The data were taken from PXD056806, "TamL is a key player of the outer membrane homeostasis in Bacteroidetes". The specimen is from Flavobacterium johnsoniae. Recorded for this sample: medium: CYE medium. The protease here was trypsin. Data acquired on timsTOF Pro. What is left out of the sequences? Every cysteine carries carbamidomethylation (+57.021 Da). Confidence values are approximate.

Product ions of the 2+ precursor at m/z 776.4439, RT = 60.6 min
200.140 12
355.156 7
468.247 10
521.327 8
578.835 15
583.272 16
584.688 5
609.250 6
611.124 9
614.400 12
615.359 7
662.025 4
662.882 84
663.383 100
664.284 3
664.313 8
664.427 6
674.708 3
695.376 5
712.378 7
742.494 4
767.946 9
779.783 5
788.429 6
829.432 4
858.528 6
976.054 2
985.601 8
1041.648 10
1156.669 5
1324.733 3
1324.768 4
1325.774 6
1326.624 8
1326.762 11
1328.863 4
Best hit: NIPADAIDKVQVLR (90%)
Chemical formula: C68H118N20O21; Precursor mass error: -3.1 ppm; Matched intensity: 71%; Measured neutral mass: 1550.873 Da; Order taken from the database: N1-I2, P3-A4, A6-I7, V10-R14
Fragment ions: 200.140 -> a(2); 468.247 -> int(PADAI); 521.327 -> y(9)(2+); 578.835 -> y(10)(2+); 583.272 -> int(PADAID); 614.400 -> y(5); 662.882 -> y(12)(2+); 663.383 -> y(12)(2+) isotope; 695.376 -> b(7); 742.494 -> y(6); 767.946 -> parent-NH3(2+); 1041.648 -> y(9); 1156.669 -> y(10); 1324.768 -> y(12); 1325.774 -> y(12) isotope